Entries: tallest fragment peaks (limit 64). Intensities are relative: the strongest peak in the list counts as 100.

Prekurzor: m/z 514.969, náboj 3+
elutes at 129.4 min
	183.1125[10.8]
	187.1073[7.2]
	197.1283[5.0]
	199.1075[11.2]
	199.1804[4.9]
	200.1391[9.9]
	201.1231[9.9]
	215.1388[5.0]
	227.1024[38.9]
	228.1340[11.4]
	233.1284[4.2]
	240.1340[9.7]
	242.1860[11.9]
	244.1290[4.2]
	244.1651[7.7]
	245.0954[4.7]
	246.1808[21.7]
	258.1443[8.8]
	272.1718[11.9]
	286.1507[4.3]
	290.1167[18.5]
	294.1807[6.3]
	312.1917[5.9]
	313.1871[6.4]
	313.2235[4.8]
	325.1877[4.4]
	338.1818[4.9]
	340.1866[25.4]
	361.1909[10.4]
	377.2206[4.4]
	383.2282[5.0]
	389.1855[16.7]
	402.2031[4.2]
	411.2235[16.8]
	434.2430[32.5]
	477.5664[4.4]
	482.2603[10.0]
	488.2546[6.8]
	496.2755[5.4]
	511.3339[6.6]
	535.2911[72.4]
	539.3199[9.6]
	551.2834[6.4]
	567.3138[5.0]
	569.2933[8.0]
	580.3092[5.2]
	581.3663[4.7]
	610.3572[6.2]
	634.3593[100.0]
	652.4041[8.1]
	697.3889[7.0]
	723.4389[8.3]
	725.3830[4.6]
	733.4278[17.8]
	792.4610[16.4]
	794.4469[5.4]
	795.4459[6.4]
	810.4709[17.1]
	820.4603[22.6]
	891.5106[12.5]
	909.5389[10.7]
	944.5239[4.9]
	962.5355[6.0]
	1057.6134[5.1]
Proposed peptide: LKPEIAASVVTGMVK (0.99)
Modifications: none; Theoretical neutral mass: 1541.8851 Da; Source protein: Phosphoribosylformylglycinamidine cyclo-ligase (purM, Q8KG74); Neutral mass: 1541.885 Da; Order not fixed by the main ion series: L1-K2, P3-I5, V14-K15
Matched peaks:
634.3593	y6
535.2911	y5
227.1024	internal PE
434.2430	y4
340.1866	internal PEI
820.4603	y8
246.1808	y2
290.1167	internal TGM
733.4278	y7
810.4709	b8
411.2235	internal PEIA
389.1855	internal VTGM
792.4610	b8-18
242.1860	b2
199.1075	internal PE-28
183.1125	internal VT-18
909.5389	b9
482.2603	internal PEIAA
201.1231	internal VT
240.1340	internal ASV-18
258.1443	internal ASV
723.4389	b7
652.4041	b6
569.2933	internal PEIAAS
187.1073	internal SV
962.5355	y10
1057.6134	y11-18
944.5239	y10-18
581.3663	b5
377.2206	y3

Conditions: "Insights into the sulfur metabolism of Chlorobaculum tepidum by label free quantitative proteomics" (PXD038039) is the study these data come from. Derived from Chlorobaculum tepidum TLS. Protease used: trypsin. Which fragmentation method? HCD.